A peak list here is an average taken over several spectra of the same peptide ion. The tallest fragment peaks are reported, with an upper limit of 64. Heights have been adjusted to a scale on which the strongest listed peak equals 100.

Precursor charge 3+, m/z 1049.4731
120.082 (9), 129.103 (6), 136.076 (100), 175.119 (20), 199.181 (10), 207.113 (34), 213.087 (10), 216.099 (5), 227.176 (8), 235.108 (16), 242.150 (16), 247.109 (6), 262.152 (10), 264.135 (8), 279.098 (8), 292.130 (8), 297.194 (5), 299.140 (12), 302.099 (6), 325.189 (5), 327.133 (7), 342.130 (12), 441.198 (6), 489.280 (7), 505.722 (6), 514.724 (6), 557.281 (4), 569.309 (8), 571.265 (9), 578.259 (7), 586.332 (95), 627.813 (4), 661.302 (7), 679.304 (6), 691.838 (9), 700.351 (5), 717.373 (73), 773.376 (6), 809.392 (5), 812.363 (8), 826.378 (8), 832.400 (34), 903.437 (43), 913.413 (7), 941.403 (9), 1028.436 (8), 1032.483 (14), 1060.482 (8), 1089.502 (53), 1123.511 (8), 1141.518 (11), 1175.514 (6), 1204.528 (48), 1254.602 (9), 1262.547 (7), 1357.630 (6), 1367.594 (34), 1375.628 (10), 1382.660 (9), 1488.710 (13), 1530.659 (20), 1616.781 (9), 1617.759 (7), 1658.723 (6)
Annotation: immonium F (120.082) | immonium Y (136.076) | y1 (175.119) | LL-CO internal (199.181) | a2 (207.113) | PD internal (213.087) | LL internal (227.176) | b2 (235.108) | LQ internal (242.150) | y2 (262.152) | QY-CO internal (264.135) | YD internal (279.098) | QY internal (292.130) | YY-CO internal (299.140) | DGE internal (302.099) | PGGL internal (325.189) | YY internal (327.133) | PDE internal (342.130) | PDEV internal (441.198) | y5 (489.280) | y6-NH3 (569.309) | PDEVH internal (578.259) | y6 (586.332) | b12-H2O^2 (679.304) | y7-NH3 (700.351) | y7 (717.373) | b7 (812.363) | y8 (832.400) | y9 (903.437) | b8 (913.413) | y10 (1032.483) | b9 (1060.482) | y11 (1089.502) | b10 (1175.514) | y12 (1204.528) | b11 (1262.547) | b12-H2O (1357.630) | y13 (1367.594) | b12 (1375.628) | b13 (1488.710) | y14 (1530.659) | b14 (1616.781) | b14 iso1 (1617.759) | y15 (1658.723)
Leading candidate: YAPDEVHTFN[Deamidated]SLLQYYDGEADMPGGLSR
Conf.: high, 99%
Could also be: -
Mods: deamidation on N10
Chemical formula: C139H200N34O48S
Bonds covered: 20 of 27
Protein match: Fe(3+) dicitrate transport protein FecA (fecA, P13036)
Location: 322-349
Species: Escherichia coli

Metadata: Species sampled: Escherichia coli. MS/MS fragmentation: HCD.